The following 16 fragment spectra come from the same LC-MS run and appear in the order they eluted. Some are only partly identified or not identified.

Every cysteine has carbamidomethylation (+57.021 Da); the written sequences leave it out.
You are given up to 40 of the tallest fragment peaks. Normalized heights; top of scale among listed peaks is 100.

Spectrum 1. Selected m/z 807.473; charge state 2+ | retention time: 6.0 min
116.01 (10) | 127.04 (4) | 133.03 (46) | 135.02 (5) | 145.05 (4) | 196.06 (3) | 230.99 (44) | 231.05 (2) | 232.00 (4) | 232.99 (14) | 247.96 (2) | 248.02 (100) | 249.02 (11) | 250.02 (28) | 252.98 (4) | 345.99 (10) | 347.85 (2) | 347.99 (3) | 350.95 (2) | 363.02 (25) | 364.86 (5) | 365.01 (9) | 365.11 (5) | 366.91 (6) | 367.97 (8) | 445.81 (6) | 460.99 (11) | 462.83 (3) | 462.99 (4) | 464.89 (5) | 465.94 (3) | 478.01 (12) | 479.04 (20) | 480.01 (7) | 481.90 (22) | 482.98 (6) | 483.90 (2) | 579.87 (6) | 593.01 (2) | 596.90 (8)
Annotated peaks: no ion series assigned
Call: not identified

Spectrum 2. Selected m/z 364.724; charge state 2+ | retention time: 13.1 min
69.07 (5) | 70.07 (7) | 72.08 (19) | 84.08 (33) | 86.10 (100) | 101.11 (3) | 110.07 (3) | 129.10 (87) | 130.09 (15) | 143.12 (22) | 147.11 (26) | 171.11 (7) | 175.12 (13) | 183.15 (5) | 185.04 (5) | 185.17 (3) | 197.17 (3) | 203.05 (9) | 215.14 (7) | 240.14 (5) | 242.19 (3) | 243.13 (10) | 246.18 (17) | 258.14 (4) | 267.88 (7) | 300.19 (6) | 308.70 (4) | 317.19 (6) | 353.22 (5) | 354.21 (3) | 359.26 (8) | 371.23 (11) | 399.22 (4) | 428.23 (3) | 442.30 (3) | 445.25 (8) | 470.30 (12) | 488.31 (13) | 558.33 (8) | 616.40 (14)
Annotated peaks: no ion series assigned
Call: unidentified

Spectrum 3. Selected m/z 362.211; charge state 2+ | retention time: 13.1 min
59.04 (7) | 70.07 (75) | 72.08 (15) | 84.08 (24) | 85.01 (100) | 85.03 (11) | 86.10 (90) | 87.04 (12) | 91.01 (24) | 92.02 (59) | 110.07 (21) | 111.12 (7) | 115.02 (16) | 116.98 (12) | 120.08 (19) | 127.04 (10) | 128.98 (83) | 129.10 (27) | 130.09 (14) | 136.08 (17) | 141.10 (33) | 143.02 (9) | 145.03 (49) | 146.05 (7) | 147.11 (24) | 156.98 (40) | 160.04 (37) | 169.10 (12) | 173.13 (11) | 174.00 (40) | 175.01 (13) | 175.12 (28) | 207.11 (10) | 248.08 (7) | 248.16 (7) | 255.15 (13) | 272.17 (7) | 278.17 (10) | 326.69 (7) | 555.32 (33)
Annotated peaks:
- y1+ +R, 175.12
- y2+ +P, 272.17
- y5+ +PSV, 555.32
- y5++, 278.17
- y6++ +P, 326.69
- b2+ +AP, 169.10
- y2-NH3+, 255.15
- a2+, 141.10
- imm. P, 70.07
- imm. V, 72.08
Call: APPSVPR
Confidence in the match: fairly confident, 95%
Next best: -
Residues the ladder does not order: P3-V5

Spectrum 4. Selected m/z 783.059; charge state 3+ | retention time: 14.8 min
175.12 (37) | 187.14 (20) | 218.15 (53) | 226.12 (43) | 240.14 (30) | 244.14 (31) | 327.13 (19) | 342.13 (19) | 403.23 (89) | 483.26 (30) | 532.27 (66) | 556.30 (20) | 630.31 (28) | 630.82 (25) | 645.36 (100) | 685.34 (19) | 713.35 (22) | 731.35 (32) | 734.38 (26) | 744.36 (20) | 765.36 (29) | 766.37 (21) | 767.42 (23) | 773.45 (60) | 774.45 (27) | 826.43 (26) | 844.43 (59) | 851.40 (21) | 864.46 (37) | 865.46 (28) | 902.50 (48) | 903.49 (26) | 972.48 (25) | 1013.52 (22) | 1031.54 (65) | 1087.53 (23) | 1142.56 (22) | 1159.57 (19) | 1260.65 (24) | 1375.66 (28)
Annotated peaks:
- y1+ +R, 175.12
- y3+ +LD, 403.23
- b8+, 731.35
- b9+ +I, 844.43
- b10+ +Q, 972.48
- y18-NH3++, 1087.53
- b8-H2O+, 713.35
- b9-H2O+, 826.43
Call: VGMGATVDIQRQQRM(ox)EQLDR
Confidence in the match: leaning, 65%
Next best: VGM(ox)GATVDIQRQQRMEQLDR (doubtful, 20%)
The doubt is over which residue is modified.

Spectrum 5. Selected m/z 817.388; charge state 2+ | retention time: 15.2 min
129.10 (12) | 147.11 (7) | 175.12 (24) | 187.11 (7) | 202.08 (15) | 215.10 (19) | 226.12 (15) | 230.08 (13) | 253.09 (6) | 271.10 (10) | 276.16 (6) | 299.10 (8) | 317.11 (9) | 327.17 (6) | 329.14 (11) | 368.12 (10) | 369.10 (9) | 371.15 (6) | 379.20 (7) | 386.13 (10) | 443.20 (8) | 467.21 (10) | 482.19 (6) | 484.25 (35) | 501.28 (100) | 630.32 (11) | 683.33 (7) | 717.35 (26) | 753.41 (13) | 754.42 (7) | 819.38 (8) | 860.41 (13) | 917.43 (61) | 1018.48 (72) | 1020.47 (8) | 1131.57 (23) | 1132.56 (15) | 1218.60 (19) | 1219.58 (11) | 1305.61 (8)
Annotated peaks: no ion series assigned
Call: unknown

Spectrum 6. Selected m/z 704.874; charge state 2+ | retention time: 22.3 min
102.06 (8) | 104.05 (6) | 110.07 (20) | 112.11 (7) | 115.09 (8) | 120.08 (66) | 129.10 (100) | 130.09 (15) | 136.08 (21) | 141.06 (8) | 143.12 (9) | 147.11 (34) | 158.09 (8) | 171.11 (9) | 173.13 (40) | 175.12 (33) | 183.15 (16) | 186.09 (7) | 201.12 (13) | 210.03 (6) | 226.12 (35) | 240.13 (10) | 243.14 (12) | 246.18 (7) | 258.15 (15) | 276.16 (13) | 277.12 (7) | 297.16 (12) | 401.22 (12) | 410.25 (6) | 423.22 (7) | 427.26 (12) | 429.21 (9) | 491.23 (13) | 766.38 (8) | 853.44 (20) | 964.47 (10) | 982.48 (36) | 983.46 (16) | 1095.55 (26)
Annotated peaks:
- y1+ +R, 175.12
- y7+, 853.44
- y8+ +E, 982.48
- y9+ +L, 1095.55
- b2+ +AN, 186.09
- b4+ +KL, 427.26
- y8-H2O+, 964.47
- b3-NH3+, 297.16
- b4-NH3+, 410.25
- a2+, 158.09
- imm. E, 102.06
- imm. Y, 136.08
Call: ANKLESTVEVYR
Confidence in the match: fairly confident, 90%
Next best: -
Residues the ladder does not order: A1-N2, S6-Y11

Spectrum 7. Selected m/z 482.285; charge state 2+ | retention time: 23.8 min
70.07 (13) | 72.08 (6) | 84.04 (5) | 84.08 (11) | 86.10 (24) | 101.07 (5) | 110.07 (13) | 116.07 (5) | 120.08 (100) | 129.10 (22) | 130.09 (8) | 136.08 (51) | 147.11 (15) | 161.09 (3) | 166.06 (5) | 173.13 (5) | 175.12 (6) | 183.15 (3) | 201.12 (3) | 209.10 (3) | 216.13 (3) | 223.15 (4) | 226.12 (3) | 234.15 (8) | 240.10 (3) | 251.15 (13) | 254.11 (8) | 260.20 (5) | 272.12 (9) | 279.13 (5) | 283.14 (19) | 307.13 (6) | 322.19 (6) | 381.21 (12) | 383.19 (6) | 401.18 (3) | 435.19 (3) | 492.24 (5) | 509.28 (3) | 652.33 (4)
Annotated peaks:
- y1+ +K, 147.11
- y2+ +L, 260.20
- b2+ +LH, 251.15
- b3+ +A, 322.19
- y1-H2O+, 129.10
- y1-NH3+, 130.09
- a2+, 223.15
- internal APG, 226.12
- internal PGLD, 383.19
- imm. P, 70.07
- imm. K-NH3, 84.08
- imm. L/I, 86.10
- imm. H, 110.07
Call: LHAPGLDLK
Confidence in the match: tentative, 40%
Next best: -

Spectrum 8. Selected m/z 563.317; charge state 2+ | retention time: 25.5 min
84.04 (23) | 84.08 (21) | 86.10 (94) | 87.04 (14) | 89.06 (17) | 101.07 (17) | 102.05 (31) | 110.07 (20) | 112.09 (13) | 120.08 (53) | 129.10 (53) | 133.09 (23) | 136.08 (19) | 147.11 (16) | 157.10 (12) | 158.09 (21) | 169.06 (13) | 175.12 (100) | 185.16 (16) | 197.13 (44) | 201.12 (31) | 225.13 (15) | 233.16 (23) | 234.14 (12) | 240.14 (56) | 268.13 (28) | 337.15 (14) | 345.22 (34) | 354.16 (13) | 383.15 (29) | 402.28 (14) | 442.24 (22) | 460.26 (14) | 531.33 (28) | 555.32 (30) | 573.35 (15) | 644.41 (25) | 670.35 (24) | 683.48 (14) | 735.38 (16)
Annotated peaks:
- y1+ +R, 175.12
- y3+ +VK, 402.28
- y4+ +E, 531.33
- y5+ +L, 644.41
- b2+ +(pyro)-QL, 225.13
- b3+ +E, 354.16
- y1-NH3+, 158.09
- a1+, 84.04
- a2+, 197.13
- imm. K-NH3, 84.08
- imm. L/I, 86.10
- imm. Q, 101.07
- imm. E, 102.05
- imm. R-NH3, 112.09
Call: (pyro)-QLEQLEVKR
Confidence in the match: confident, 99%
Next best: -
Residues the ladder does not order: Q1-L2, V7-K8

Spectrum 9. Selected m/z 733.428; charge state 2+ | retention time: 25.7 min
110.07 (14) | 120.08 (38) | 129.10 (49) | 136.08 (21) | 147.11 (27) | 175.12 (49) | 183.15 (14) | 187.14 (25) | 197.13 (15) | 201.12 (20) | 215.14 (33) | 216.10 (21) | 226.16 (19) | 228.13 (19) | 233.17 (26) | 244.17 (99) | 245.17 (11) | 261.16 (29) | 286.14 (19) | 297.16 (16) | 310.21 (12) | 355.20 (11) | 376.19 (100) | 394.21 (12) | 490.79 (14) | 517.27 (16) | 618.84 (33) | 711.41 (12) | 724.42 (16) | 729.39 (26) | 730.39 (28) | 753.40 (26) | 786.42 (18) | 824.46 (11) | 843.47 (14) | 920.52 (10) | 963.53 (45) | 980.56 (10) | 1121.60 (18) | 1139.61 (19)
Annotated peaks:
- y1+ +R, 175.12
- y5+, 517.27
- y9+, 980.56
- y9++, 490.79
- b2+ +LT, 215.14
- y7-NH3+, 753.40
- y9-NH3+, 963.53
- y11-NH3+, 1121.60
- b2-H2O+, 197.13
- b3-H2O+, 310.21
- a2+, 187.14
- precursor-H2O++, 724.42
- internal PTS, 286.14
Call: LTISAPLPRPTSGR
Confidence in the match: fairly confident, 90%
Next best: -
Residues the ladder does not order: L1-T2, I3-A5, P6-R9, P10-G13

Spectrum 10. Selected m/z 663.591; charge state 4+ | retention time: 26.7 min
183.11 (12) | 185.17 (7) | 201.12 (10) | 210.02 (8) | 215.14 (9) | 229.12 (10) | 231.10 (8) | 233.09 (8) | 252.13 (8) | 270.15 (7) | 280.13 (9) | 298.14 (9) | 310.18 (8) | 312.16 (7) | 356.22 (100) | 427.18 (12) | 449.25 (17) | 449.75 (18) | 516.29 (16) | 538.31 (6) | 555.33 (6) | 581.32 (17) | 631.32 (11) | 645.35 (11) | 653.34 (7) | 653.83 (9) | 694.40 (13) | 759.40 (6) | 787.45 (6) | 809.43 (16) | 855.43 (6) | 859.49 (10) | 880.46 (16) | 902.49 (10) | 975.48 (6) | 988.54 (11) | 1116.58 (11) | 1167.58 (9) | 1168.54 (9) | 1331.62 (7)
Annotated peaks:
- y4+, 516.29
- y5+ +D, 631.32
- y6+ +K, 759.40
- y8+ +SE, 975.48
- y11+ +NQN, 1331.62
- y14++ +HLQ, 855.43
- b2+ +VT, 201.12
- b2-H2O+, 183.11
- b3-H2O+, 312.16
Call: VTELALSVEHLQNQNSEKDQVNR
Confidence in the match: fairly confident, 90%
Next best: -
Residues the ladder does not order: V1-T2, E3-E9, H10-Q12, N13-N15, S16-E17, Q20-R23

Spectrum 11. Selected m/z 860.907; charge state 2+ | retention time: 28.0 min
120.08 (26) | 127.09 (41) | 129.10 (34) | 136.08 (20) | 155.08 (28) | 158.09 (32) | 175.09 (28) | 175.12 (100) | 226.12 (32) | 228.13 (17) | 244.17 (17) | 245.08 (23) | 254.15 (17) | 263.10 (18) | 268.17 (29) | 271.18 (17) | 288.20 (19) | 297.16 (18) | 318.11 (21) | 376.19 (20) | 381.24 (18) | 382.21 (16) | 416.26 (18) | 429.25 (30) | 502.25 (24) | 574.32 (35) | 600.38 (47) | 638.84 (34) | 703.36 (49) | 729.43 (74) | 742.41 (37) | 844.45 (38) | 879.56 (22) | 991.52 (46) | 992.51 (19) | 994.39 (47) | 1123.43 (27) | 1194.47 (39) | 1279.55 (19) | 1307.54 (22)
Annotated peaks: no ion series assigned
Call: unassigned

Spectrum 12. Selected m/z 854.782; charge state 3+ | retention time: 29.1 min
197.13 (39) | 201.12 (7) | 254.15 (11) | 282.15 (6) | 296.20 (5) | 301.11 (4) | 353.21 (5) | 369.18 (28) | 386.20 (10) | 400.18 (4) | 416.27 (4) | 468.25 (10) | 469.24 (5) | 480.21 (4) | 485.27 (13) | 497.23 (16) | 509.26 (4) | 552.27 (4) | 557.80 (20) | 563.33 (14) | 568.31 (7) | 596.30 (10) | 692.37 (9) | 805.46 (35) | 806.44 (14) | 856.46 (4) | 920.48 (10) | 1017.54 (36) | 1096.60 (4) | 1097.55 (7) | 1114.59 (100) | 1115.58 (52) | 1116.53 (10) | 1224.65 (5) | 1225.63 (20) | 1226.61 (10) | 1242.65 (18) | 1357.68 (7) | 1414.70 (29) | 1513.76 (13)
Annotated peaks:
- b11+, 1225.63
- b3-H2O+, 282.15
- a2+, 201.12
Call: EVAALQNQLEEGREAVTHLQAQK
Confidence in the match: tentative, 60%
Next best: -

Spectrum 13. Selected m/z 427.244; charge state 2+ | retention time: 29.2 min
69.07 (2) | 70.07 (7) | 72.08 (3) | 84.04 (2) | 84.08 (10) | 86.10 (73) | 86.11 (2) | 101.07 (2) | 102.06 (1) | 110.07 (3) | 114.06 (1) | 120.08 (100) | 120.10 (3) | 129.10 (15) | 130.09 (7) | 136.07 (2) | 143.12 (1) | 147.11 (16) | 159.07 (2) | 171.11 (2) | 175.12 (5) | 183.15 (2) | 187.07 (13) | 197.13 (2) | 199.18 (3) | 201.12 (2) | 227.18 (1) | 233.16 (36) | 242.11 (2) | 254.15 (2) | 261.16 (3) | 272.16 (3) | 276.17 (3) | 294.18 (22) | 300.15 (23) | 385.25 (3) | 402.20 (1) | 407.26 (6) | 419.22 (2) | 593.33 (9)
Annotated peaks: no ion series assigned
Call: no confident match

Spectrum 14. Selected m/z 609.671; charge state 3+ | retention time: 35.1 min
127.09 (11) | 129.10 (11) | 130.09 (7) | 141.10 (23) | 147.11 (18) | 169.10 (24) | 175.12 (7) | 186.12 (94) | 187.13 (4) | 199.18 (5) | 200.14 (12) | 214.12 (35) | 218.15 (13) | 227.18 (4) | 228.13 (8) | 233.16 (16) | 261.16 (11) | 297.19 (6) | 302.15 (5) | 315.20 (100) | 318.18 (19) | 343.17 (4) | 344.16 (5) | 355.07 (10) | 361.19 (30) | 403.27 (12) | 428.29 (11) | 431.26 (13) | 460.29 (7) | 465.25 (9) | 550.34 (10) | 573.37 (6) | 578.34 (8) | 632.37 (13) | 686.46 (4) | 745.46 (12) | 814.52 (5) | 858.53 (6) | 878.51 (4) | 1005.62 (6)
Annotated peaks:
- y1+ +R, 175.12
- y4+ +TLA, 460.29
- y5+ +L, 573.37
- y6+ +L, 686.46
- y7+ +Q, 814.52
- b2+ +IN, 228.13
- a2+, 200.14
Call: INSENAEALAQLLTLAR
Confidence in the match: fairly confident, 90%
Next best: -
Residues the ladder does not order: I1-N2, S3-A10, T14-A16
Looks chimeric with: NVFLLGFIPAK, 2+, precursor 609.87. Ions: y1+ 147.11, b2+ 214.12, y2+ 218.15, y3+ 315.20, b3+ 361.19, y4+ 428.29, y7+ 745.46, y9+ 1005.62

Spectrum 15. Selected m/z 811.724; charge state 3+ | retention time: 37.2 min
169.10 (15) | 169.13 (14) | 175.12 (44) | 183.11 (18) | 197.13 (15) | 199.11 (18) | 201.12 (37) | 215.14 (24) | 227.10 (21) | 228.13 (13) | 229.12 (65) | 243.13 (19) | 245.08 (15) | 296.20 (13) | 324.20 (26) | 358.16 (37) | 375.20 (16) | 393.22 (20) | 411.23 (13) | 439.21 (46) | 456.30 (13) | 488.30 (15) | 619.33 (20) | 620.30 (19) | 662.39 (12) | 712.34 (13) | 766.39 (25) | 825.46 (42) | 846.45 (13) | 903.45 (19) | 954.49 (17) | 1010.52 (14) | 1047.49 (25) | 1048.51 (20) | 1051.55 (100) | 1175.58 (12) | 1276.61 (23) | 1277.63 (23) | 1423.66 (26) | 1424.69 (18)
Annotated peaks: no ion series assigned
Call: not identified

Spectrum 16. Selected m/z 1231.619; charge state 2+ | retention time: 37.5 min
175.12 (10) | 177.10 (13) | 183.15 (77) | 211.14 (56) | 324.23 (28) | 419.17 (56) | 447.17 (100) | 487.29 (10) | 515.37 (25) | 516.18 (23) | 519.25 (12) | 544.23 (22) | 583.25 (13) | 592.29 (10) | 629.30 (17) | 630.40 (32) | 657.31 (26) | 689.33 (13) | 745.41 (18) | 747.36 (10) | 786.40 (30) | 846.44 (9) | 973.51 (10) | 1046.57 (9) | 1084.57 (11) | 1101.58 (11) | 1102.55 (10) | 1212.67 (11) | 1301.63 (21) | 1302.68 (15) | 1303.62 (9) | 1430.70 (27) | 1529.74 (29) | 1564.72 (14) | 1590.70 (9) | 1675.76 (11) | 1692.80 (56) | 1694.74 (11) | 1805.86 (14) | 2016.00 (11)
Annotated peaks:
- y4+, 515.37
- y5+ +D, 630.40
- y6+ +D, 745.41
- y9+ +QVE, 1101.58
- y12+ +EAE, 1430.70
- b4+, 447.17
- b5+ +P, 544.23
- b6+ +L, 657.31
- y9-NH3+, 1084.57
- a4+, 419.17
- internal PLI, 324.23
- internal PLIY, 487.29
Call: (pyro)-QMGFPLIYVEAEQVEDDRVLK
Confidence in the match: fairly confident, 90%
Next best: -
Residues the ladder does not order: Q1-F4, I7-V9, E10-E12, Q13-E15, R18-K21

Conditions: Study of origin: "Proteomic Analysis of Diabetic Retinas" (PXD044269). Source organism: Mus musculus. The study asks how diabetes changes the retinal proteome and O-glycoproteome in mice. Retinas from streptozotocin-induced diabetic and vehicle-treated control mice were taken 12 weeks after injection and analysed by global GeLC-MS/MS proteomics, with a separate O-glycan enriched workflow. Proteins were digested with trypsin. The peptide ions were fragmented by HCD; the mass spectrometer was LTQ Orbitrap Velos.